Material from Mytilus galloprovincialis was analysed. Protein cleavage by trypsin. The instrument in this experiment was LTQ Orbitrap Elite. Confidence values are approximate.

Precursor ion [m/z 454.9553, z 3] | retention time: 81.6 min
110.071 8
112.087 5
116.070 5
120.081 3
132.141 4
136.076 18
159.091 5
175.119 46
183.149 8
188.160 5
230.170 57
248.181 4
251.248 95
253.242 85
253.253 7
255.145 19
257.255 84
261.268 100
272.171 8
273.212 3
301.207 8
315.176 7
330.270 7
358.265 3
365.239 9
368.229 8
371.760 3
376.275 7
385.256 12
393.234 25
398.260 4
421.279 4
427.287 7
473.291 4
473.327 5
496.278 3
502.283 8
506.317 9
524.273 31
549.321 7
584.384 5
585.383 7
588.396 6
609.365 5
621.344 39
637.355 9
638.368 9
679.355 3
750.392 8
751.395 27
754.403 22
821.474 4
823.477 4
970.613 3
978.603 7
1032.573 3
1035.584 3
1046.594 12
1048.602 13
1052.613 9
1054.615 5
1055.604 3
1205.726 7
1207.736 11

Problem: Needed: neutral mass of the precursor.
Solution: Computed: 1361.844 Da. Method: (m/z − 1.00728) × 3.

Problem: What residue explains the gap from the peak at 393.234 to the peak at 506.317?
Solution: The residue matching the gap of 113.083 is leucine or isoleucine (L/I), residue mass 113.084.

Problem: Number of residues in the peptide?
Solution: A total of 7 residues.

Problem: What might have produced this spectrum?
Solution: (+229.16)-YLDK(+229.16)PIR
Confidence: very likely, 95%
Next best: none

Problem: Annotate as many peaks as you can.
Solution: 175.119 -> y1, 385.256 -> y3, 371.760 -> y4²⁺, 393.234 -> b1, 506.317 -> b2, 621.344 -> b3, 978.603 -> b4, 368.229 -> y3-NH3, 365.239 -> a1, 112.087 -> R-NH3 immonium, 136.076 -> Y immonium, 230.170 -> intact tag

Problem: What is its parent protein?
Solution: U6 snRNA-associated Sm-like protein LSm7 (MGAL_10B029769, A0A8B6HPS3), residues 61 to 67.

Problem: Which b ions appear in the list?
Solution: b1, b2, b3 and b4.

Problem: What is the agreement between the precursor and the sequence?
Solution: The error is +0.3 ppm relative to the theoretical m/z of 454.9552.